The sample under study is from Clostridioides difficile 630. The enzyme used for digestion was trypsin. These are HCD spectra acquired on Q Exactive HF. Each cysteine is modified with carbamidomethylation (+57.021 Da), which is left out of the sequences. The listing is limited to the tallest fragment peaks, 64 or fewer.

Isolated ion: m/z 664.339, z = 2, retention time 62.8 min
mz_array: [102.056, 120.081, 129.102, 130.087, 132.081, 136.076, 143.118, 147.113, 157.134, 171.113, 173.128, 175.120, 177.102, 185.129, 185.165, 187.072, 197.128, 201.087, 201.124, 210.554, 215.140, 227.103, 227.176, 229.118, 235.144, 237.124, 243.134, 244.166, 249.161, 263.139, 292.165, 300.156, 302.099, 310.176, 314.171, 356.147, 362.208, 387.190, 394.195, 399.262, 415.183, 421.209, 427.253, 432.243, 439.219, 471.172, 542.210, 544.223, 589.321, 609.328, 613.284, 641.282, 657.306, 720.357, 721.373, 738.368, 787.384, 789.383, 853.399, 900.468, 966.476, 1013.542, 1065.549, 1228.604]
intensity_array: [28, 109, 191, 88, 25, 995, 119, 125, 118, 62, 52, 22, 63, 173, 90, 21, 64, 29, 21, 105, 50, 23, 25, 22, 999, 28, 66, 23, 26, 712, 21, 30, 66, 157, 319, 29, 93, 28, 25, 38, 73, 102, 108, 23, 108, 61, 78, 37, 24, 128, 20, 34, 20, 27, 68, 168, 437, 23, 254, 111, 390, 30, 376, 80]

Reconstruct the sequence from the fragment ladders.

Precursor record: m/z 664.339 | charge 2+ | neutral mass 1326.663 Da.

Reading the y ions from the C-terminus, with water plus a proton (19.018) as the start:
y1 147.113: +128.095 = K
y2 310.176: +163.063 = Y
y3 439.219: +129.043 = E
y5 609.328: +170.109 = a mass that would fit A + V, or G + L/I
y6 738.368: +129.040 = E
y7 853.399: +115.031 = D
y8 966.476: +113.077 = L/I
y9 1065.549: +99.073 = V
y10 1228.604: +163.055 = Y
From the final y ion to the full peptide (MH+): 99.07 = V

We read the b series from the N-terminus, starting from a proton (1.007):
b2 263.139: +262.132 = a mass that would fit V + Y
b3 362.208: +99.069 = V

What the steps support is VYVLDE[gap 170.109]EYK; they leave the rest open. Each L may be isoleucine.

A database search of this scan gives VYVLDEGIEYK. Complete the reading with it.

The gap of 170.109 is GI, calculated 170.106.
Calculated mass 1326.671 Da; observed 1326.663 Da.

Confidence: 90%
Ion assignments:
immonium E: 102.056
y1-H2O+: 129.102
y1-NH3+: 130.087
immonium Y: 136.076
internal-GI-CO: 143.118
y1+: 147.113
internal-GI: 171.113
internal-EG: 187.072
internal-LD-CO: 201.124
internal-IE-CO: 215.140
internal-LD: 229.118
a2+: 235.144
internal-IE: 243.134
b2+: 263.139
y2-H2O+: 292.165
internal-EGI: 300.156
internal-DEG: 302.099
y2+: 310.176
b3+: 362.208
internal-LDEG: 415.183
y3-H2O+: 421.209
y3+: 439.219
y5+: 609.328
y6-H2O+: 720.357
y6+: 738.368
y7+: 853.399
y8+: 966.476
y9+: 1065.549
y10+: 1228.604